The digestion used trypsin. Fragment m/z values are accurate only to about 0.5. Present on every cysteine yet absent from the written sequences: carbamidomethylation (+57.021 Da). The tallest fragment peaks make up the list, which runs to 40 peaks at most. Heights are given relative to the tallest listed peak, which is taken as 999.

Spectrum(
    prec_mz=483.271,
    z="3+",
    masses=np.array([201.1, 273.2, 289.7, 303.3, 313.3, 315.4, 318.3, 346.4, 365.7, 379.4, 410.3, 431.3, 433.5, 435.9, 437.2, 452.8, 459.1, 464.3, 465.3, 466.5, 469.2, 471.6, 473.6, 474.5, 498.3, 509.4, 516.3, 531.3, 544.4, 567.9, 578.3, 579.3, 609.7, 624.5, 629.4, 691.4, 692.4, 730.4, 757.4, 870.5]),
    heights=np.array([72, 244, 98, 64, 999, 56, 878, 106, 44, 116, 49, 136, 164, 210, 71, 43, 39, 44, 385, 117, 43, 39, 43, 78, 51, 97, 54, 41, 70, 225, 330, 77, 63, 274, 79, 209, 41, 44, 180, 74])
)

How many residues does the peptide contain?
Residue count: 12.

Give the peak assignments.
201.1	b2
289.7	y4^2
303.3	y2
315.4	b6^2
346.4	y5^2
379.4	b7^2
410.3	y6^2
431.3	y3
435.9	b8^2
498.3	b5-18
509.4	b9^2
578.3	y4
579.3	y4+i
624.5	y10^2
629.4	b6
691.4	y5
692.4	y5+i
757.4	b7
870.5	b8

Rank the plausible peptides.
TVESVLQIFQQR, probability 0.99